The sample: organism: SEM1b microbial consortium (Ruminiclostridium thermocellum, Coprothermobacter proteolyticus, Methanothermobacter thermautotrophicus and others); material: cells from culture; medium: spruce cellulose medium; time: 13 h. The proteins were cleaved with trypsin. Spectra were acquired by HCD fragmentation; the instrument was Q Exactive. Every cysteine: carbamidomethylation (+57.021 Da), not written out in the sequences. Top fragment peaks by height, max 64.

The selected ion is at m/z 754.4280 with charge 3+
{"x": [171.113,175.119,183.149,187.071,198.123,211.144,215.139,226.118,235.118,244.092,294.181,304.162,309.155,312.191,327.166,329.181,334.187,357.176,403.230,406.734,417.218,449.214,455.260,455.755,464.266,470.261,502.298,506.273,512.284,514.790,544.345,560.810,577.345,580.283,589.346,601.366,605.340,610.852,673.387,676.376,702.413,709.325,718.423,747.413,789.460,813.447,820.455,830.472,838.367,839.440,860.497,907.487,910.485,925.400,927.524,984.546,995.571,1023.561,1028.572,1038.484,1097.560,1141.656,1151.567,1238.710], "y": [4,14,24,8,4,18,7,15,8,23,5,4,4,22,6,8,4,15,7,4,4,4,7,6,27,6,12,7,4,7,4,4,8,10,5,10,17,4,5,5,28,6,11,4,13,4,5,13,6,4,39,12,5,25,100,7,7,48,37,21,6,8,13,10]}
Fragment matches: 175.119: y1 +R; 304.162: y2 +E; 403.230: y3 +V; 502.298: y4 +V; 601.366: y5 +V; 702.413: y6 +T; 830.472: y7 +Q; 927.524: y8 +P; 464.266: y8^2+; 1028.572: y9 +T; 514.790: y9^2+; 1141.656: y10 +I; 1238.710: y11 +P; 506.273: b5; 605.340: b6 +V; 718.423: b7 +I; 789.460: b8 +A; 860.497: b9 +A; 1023.561: b10 +Y; 512.284: b10^2+; 560.810: b11^2+ +P; 813.447: y7-NH3; 406.734: y7-H2O^2+; 455.260: y8-H2O^2+; 455.755: y8-NH3^2+; 610.852: y11-H2O^2+; 820.455: y15-NH3^2+; 577.345: a6; 995.571: a10; 183.149: int. PI-CO; 198.123: int. PQ-CO; 211.144: int. PI; 215.139: int. IT; 226.118: int. PQ; 235.118: int. PH; 294.181: int. PIT-H2O; 309.155: int. TPQ-H2O; 312.191: int. PIT; 327.166: int. TPQ; 329.181: int. QTV; 334.187: int. PHV; 589.346: int. PHVIAA
Candidate: LASPHVIAAYPITPQTVVVER
ID confidence: near certain
PTMs: none
Mass error: +1.9 ppm
Explained intensity: 75%
Bond coverage: 16 of 20
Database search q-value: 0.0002
Source protein: Pyruvate flavodoxin/ferredoxin oxidoreductase domain protein (Cthe_2796, A3DJ66)
Residues: 19-39
Taxon: Acetivibrio thermocellus
Measured neutral mass: 2260.262 Da
Residues whose order the peaks leave open: L1-H5
Another precursor seems to contribute: DAGLLLSEEYGNAR, 2+, precursor 754.37. Ions: 187.071: b2; 244.092: b3; 357.176: b4; 417.218: y4; 470.261: b5; 580.283: y5; 709.325: y6; 838.367: y7; 925.400: y8; 1038.484: y9; 1151.567: y10